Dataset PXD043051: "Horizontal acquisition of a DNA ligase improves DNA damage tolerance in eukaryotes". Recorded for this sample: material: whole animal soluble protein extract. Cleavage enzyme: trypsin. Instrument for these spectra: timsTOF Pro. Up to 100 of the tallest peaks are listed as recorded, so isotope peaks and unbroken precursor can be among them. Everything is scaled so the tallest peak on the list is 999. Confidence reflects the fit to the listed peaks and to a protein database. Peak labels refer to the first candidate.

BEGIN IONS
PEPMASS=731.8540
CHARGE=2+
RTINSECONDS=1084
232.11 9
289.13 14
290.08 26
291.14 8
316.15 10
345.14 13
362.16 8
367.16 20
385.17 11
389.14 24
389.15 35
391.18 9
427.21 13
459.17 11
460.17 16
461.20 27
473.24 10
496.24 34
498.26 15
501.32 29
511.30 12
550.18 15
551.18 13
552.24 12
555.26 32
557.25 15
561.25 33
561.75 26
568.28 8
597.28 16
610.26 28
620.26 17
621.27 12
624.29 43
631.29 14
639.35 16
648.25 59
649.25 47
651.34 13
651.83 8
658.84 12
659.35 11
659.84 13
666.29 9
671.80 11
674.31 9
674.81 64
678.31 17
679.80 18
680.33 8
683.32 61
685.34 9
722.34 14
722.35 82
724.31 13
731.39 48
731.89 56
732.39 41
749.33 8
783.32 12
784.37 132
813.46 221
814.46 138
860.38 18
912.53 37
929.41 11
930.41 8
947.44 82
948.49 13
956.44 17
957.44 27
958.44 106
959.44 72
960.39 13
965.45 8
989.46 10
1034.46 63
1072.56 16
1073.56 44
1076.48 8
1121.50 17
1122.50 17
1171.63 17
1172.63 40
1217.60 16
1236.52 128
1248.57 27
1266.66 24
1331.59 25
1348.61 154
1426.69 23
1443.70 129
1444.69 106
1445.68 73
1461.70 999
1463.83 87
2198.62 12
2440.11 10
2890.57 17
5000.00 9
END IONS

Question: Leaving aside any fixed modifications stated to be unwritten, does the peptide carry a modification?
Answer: Nope.

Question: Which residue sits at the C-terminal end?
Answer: Arginine, written R.

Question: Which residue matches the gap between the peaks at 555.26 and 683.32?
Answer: Between the peaks lies a gap of 128.06, matching glutamine (Q), for which the residue mass is 128.06.

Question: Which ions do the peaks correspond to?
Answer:
555.26  y4
683.32  y5
784.37  y6
947.44  y7
1034.46  y8
1121.50  y9
561.25  y9++
1236.52  y10
666.29  y5-NH3
929.41  y7-H2O
552.24  y9-H2O++
610.26  y10-NH3++
1331.59  y11-H2O
498.26  b5-H2O
561.75  y9++ M+1
930.41  y7-H2O M+1
1122.50  y9 M+1

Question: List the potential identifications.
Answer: ILDSSYTQENHR
Conf.: 0.99

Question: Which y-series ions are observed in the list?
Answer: y4, y5, y6, y7, y8, y9 and y10.